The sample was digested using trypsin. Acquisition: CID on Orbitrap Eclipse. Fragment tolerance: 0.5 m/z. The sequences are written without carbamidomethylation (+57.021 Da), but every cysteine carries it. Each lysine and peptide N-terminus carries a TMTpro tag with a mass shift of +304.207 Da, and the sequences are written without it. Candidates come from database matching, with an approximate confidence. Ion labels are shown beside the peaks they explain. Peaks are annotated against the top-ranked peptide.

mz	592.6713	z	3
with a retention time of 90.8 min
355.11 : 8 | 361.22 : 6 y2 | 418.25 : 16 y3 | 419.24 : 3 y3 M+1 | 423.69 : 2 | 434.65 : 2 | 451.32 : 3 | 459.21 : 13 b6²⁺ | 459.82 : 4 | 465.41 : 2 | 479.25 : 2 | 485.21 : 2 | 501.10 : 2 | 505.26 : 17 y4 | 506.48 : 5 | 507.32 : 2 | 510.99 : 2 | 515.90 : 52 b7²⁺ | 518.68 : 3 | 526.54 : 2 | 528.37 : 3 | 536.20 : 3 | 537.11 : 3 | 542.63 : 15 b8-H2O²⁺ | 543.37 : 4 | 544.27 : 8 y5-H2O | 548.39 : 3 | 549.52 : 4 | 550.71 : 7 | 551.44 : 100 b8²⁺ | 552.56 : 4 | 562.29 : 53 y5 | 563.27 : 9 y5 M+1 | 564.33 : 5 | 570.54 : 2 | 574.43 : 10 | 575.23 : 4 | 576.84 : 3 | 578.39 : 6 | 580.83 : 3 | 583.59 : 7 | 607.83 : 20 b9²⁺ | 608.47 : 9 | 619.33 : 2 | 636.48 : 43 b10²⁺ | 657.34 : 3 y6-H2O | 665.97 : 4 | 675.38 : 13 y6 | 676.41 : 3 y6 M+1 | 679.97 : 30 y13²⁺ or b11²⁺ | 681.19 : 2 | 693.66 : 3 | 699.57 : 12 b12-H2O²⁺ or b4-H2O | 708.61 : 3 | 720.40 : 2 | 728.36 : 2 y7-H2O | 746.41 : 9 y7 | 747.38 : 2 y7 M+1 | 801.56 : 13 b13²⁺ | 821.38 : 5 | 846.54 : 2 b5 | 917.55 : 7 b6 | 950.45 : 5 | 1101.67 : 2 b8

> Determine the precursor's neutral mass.
Using (m/z − 1.00728) × 3, the mass is 1774.992 Da.

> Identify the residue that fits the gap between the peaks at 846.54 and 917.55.
The difference is 71.01, which corresponds to alanine (A), residue mass 71.04.

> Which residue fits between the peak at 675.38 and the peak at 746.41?
Subtraction gives 71.03, which matches the residue mass of alanine (A) (71.04).

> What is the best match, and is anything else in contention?
LELGEALALGSGWR - confident, 99%

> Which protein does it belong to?
U8 snoRNA-decapping enzyme (NUDT16, Q96DE0), residues 7 to 20.

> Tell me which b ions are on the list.
b5, b6, b7, b8, b9, b10 and b13.